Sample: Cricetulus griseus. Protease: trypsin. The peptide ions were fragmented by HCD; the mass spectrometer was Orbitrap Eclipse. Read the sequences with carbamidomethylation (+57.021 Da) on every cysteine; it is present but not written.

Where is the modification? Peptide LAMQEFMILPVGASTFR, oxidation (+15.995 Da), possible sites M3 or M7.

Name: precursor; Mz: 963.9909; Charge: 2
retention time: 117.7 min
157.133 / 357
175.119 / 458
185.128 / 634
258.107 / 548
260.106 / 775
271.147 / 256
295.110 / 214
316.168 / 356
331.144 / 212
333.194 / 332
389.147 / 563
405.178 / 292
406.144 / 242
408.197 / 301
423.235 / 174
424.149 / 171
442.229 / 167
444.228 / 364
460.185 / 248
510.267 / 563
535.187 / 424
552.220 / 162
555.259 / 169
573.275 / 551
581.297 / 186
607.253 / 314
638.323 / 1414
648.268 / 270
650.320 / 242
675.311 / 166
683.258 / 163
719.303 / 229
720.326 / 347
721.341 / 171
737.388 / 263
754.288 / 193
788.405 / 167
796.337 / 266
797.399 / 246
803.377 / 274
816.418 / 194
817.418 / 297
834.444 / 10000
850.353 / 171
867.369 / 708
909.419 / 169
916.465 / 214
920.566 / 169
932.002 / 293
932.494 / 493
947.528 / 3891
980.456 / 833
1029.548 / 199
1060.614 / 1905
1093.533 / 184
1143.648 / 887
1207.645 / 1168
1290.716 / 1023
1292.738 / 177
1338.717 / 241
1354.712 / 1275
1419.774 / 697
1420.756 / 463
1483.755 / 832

Modified at M7: LAMQEFM[+15.9949]ILPVGASTFR. y11 at 1207.645, y12 at 1354.712 and y13 at 1483.755 will fit M7 but will not fit M3.

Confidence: confident, 99%
Interpreted peaks: 175.119: y1 | 423.235: y3 | 510.267: y4 | 581.297: y5 | 638.323: y6 | 737.388: y7 | 834.444: y8 | 947.528: y9 | 1060.614: y10 | 1207.645: y11 | 1354.712: y12 | 1483.755: y13 | 185.128: b2 | 316.168: b3 | 444.228: b4 | 573.275: b5 | 720.326: b6 | 867.369: b7 | 980.456: b8 | 1093.533: b9 | 817.418: y8-NH3 | 1143.648: y11-CH4SO | 1290.716: y12-CH4SO | 797.399: y14-H2O++ | 555.259: b5-H2O | 803.377: b7-CH4SO | 850.353: b7-NH3 | 157.133: a2 | 258.107: int QE | 260.106: int MQ | 295.110: int FM[+15.9949] | 331.144: int AMQ | 389.147: int MQE | 405.178: int QEF | 406.144: int EFM[+15.9949]-H2O | 408.197: int FM[+15.9949]I | 424.149: int EFM[+15.9949] | 460.185: int AMQE